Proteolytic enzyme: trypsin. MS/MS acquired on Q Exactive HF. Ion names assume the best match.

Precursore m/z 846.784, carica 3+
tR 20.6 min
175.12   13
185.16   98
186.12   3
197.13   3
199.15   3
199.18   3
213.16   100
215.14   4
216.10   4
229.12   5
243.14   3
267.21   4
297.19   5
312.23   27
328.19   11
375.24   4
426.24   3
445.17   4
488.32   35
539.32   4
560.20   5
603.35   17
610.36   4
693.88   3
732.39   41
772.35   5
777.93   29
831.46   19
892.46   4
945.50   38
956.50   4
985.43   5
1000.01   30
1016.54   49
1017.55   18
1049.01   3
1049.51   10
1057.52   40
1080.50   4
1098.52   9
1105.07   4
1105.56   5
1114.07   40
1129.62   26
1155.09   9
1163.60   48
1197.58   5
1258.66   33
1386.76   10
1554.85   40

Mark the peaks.
y1 = 175.12, a2 = 185.16, int LT-18 = 197.13, int VV = 199.15, b2 = 213.16, int LT = 215.14, int SQ = 216.10, int LD = 229.12, int EL = 243.14, int PAK = 297.19, b3 = 312.23, int VLD = 328.19, y3 = 375.24, int DSQN = 445.17, y4 = 488.32, int PAKEL = 539.32, y5 = 603.35, int PAKELA = 610.36, y12^2 = 693.88, y6 = 732.39, y14^2 = 777.93, y7 = 831.46, y16^2 = 892.46, y8 = 945.50, y17^2 = 956.50, y18^2 = 1000.01, y9 = 1016.54, y19-17^2 = 1049.01, y19^2 = 1057.52, y20-17^2 = 1105.56, y20^2 = 1114.07, y10 = 1129.62, y21-17^2 = 1155.09, y21^2 = 1163.60, y11 = 1258.66, y12 = 1386.76, y14 = 1554.85

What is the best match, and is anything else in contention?
* LVVLDSQNDPAKELANVEDLTVR (0.99)